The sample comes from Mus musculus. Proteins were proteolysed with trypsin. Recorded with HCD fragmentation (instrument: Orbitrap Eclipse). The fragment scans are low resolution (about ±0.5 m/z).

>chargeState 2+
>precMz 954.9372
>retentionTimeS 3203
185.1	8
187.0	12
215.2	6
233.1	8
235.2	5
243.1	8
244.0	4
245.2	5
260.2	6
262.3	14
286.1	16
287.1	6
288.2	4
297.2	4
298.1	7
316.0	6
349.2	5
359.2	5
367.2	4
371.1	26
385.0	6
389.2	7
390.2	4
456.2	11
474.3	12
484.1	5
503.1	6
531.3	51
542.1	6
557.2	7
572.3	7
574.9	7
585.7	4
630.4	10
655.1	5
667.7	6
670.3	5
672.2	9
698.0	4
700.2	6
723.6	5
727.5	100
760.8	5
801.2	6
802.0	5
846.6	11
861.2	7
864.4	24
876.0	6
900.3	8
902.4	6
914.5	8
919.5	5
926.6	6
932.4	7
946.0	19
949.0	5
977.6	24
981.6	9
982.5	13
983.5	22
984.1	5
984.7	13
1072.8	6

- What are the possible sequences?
  EMQADDELLHPVGPDDK
Probability correct: 99%

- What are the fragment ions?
  233.1 a2 | 243.1 b2-H2O | 245.2 y2-NH3 | 262.3 y2 | 359.2 y3-H2O | 371.1 b3-H2O | 389.2 b3 | 474.3 y4 | 531.3 y5 | 557.2 b5-H2O | 630.4 y6 | 672.2 b6-H2O | 727.5 y7 | 846.6 y8-H2O | 864.4 y8 | 932.4 b8 | 946.0 parent-H2O²⁺ | 977.6 y9

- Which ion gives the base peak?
  mz=727.5; ion=y7; description=the last 7 residues (PVGPDDK), charge 1+

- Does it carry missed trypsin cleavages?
  None were missed.